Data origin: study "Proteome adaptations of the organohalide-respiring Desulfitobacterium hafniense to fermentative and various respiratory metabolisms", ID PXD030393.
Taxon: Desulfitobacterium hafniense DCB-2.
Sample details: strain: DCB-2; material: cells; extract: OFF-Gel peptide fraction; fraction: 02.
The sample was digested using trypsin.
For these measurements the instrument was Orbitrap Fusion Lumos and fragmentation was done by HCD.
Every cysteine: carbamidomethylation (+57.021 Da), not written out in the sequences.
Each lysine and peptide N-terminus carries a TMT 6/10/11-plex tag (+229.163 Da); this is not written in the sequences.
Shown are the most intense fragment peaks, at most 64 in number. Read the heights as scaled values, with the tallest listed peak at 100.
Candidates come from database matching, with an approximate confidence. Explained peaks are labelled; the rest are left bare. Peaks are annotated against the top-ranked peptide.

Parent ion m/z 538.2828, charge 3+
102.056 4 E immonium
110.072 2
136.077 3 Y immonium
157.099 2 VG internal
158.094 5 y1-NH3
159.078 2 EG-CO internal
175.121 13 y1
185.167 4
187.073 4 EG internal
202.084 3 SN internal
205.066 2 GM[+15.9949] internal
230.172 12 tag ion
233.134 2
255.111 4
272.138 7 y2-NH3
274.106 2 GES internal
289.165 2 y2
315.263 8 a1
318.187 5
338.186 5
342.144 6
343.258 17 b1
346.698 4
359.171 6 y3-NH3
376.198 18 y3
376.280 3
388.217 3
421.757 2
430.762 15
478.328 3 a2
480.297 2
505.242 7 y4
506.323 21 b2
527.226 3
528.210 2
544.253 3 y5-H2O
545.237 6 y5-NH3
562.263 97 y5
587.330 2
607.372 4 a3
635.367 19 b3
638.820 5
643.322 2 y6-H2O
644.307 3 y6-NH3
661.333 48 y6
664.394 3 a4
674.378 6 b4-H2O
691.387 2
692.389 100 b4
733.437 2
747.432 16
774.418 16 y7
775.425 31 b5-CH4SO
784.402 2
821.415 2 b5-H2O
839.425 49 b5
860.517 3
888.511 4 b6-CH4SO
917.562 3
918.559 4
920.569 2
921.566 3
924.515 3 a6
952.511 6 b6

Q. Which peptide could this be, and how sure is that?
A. IYEGM[+15.9949]IVGESNR (high)

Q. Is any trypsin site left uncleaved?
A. Missed sites: 0.

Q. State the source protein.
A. Large ribosomal subunit assembly factor BipA (bipA, B8FWE0), residues 518 to 529.